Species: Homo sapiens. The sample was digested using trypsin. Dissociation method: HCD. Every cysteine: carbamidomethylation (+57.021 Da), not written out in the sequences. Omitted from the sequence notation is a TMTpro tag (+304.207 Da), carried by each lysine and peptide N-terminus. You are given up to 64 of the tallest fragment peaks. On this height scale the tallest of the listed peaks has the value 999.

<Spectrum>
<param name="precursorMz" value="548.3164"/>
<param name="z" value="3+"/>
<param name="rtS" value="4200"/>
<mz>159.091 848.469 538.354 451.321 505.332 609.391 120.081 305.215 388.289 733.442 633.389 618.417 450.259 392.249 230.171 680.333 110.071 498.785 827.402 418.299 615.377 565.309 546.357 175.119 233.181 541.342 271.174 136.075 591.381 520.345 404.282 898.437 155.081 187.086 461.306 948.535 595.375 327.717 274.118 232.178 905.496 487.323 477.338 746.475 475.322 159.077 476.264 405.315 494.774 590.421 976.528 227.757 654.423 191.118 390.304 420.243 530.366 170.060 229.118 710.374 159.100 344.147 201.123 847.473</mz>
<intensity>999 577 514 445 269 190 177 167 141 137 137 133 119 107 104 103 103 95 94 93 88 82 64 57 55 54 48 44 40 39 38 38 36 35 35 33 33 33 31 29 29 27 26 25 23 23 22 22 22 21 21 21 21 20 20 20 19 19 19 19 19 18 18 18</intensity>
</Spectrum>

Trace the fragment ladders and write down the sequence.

Precursor m/z 548.3164, charge 3+, neutral mass 1641.927 Da.

Start at 19.018 (water plus a proton) and follow the y series from the C-terminus:
y1 451.321: +432.303 = K(+304.21)
y2 538.354: +87.033 = S
y3 609.391: +71.037 = A
Delta (MH+ - last y): 1033.54 = a gap, left open

Beginning at a proton (1.007), read the b ions from the N-terminus:
b1 392.249: +391.242 = S with the terminal +304.21
b2 505.332: +113.083 = L/I
b3 618.417: +113.085 = L/I
b4 733.442: +115.025 = D
b5 848.469: +115.027 = D

From b 848.469, y 609.391 and the neutral mass: 186.08 = W

The matching sequence is SLLDDWASK, which has a calculated mass of 1641.922 Da. Note that the steps do not separate L from I.

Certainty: high, 99%
Interpreted peaks:
- 451.321: y1
- 538.354: y2
- 609.391: y3
- 392.249: b1
- 505.332: b2
- 618.417: b3
- 733.442: b4
- 848.469: b5
- 520.345: y2-H2O
- 591.381: y3-H2O
- 487.323: b2-H2O
- 477.338: a2
- 590.421: a3
- 159.077: internal AS
- 201.123: internal LD-CO
- 229.118: internal LD
- 344.147: internal LDD
- 159.091: imm W
- 305.215: cleaved tag